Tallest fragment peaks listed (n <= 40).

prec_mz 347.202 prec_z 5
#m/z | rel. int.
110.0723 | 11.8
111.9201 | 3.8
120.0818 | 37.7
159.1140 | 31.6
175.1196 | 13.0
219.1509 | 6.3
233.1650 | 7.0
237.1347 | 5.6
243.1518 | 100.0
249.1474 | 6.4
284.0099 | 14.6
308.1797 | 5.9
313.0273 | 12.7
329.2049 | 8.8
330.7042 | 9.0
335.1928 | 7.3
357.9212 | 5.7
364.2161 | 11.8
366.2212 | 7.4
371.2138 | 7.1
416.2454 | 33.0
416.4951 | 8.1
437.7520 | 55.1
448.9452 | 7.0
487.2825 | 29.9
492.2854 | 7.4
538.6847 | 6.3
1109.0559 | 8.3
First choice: ASVHKHVVFLEPGRR
Certainty: 90%
Theoretical neutral mass: 1730.9693 Da
Cleavages seen: 6 of 14
Species: Homo sapiens
Precursor neutral mass: 1730.974 Da
Fragment annotation:
imm H	110.0723
imm F	120.0818
y1	175.1196
int(VH)	237.1347
y4(2+)	243.1518
y6(2+)	364.2161
y3-NH3	371.2138
y7(2+)	437.7520
y8(2+)	487.2825
y12(3+)	492.2854

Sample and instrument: The biological source of the sample is Homo sapiens. The protein sample was treated with trypsin for digestion. Method used for fragmentation: HCD.